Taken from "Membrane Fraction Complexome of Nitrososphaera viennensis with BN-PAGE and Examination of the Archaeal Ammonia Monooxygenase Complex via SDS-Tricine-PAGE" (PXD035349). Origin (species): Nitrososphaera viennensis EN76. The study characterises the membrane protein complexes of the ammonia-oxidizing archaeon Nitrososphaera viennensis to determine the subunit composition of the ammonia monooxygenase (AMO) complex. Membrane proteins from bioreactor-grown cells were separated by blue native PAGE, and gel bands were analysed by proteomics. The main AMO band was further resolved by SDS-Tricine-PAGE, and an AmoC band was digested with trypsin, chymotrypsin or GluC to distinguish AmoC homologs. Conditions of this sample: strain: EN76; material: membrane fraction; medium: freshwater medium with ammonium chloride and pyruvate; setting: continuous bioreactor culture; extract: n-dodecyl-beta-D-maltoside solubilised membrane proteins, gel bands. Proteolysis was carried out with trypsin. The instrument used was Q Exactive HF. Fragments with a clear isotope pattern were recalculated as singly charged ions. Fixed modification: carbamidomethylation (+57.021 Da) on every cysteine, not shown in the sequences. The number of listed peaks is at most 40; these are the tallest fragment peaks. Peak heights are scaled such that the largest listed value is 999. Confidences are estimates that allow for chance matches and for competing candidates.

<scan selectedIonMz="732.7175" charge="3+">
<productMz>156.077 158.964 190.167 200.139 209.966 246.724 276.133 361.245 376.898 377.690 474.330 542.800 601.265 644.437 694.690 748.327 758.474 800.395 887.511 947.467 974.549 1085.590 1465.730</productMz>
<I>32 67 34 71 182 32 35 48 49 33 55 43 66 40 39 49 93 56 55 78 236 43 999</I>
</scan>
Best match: AKPLM(ox)QDFFQSENGLLTLK (confidence 99%)
Mods: oxidation on M5
Calculated monoisotopic mass: 2195.1296 Da
Share of listed intensity explained: 36%
Bonds covered: 9 of 18
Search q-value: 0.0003
Organism: Nitrososphaera viennensis
Measured neutral mass: 2195.131 Da
Interpreted peaks: 361.245: y3; 474.330: y4; 644.437: y6; 758.474: y7; 887.511: y8; 974.549: y9; 200.139: b2; 800.395: b7; 947.467: b8; 1085.590: y10-NH3; 542.800: y10-H2O++; 601.265: int(PLM(ox)QD)